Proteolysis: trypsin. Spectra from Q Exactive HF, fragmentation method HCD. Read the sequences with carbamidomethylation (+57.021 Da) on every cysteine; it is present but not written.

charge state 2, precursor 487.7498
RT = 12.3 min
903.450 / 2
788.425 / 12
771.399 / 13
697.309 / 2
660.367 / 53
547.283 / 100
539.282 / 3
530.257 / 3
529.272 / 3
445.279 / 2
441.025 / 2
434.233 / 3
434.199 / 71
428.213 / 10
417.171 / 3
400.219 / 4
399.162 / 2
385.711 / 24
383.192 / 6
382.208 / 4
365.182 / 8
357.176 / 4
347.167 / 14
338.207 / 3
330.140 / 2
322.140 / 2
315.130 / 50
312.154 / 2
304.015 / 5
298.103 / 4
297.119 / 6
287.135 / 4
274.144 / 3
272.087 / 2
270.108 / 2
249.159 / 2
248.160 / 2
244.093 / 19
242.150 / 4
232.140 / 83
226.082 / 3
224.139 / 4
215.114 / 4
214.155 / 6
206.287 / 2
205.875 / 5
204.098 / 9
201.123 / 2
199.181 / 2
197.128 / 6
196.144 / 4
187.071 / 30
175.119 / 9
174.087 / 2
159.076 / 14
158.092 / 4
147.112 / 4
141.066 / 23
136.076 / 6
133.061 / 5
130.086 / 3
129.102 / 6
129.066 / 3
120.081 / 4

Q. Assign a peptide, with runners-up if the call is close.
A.
  ANELASDVR - probable, 90%

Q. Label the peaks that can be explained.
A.
| m/z | ion |
|---|---|
| 158.092 | a2 |
| 175.119 | y1 |
| 274.144 | y5^2 |
| 287.135 | a3 |
| 297.119 | b3-H2O |
| 298.103 | b3-NH3 |
| 315.130 | b3 |
| 357.176 | internal-NEL |
| 400.219 | a4 |
| 428.213 | b4 |
| 529.272 | y5-H2O |
| 530.257 | y5-NH3 |
| 547.283 | y5 |
| 660.367 | y6 |
| 771.399 | y7-H2O |
| 903.450 | y8 |